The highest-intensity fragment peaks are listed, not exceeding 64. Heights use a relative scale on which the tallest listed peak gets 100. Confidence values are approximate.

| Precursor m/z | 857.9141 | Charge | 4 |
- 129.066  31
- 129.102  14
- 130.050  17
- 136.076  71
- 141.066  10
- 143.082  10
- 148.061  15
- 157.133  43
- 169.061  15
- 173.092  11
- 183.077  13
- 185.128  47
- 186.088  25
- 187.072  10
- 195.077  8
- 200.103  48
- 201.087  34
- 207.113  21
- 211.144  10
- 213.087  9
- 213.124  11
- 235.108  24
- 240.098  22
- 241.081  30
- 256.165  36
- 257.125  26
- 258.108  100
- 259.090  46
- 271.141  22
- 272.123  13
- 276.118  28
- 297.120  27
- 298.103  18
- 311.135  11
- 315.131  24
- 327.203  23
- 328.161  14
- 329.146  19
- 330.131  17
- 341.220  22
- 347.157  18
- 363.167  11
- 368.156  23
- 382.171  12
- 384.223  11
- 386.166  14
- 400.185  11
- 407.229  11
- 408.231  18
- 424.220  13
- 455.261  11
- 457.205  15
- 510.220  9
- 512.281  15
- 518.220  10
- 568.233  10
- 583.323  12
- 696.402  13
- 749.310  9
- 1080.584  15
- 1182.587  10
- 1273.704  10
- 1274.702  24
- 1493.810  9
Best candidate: ALAAQQLAEQQRIAEQQAAEGQEGAGAEAYAQE [45%]; or ALAAQQLAEQQRLAEQQAAEGQEGAGAEAYAQE [45%]
Leucine and isoleucine cannot be told apart here.
Fragment matches (best match): {"internal-GA": 129.066, "y1-H2O": 130.050, "Imm-Y": 136.076, "internal-AA": 143.082, "y1": 148.061, "a2": 157.133, "internal-EG-H2O": 169.061, "internal-AE-CO": 173.092, "internal-AE-H2O": 183.077, "b2": 185.128, "internal-GQ": 186.088, "internal-EG": 187.072, "internal-AQ": 200.103, "internal-AE": 201.087, "internal-AY-CO": 207.113, "internal-AY": 235.108, "b3": 256.165, "internal-QQ": 257.125, "y2-H2O": 258.108, "y2-NH3": 259.090, "internal-AAQ": 271.141, "internal-AAE": 272.123, "y2": 276.118, "internal-EGQ-H2O": 297.120, "internal-EGQ": 315.131, "b4": 327.203, "internal-AQQ": 328.161, "y3-H2O": 329.146, "y3-NH3": 330.131, "y3": 347.157, "internal-YAQ": 363.167, "internal-EQQ-H2O": 368.156, "internal-LAAQ": 384.223, "internal-EQQ": 386.166, "internal-QAAE": 400.185, "b5": 455.261, "internal-AEQQ": 457.205, "y4": 510.220, "b6": 583.323, "b7": 696.402}

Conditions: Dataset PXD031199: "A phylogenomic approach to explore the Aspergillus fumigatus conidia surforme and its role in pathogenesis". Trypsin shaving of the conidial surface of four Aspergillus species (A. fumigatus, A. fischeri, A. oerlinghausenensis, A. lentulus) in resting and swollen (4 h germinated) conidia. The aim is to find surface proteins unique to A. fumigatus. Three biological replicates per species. The sample: material: conidial surface peptides (trypsin shaving); medium: potato dextrose agar. Enzyme: trypsin. The experiment used Q Exactive HF as its mass spectrometer.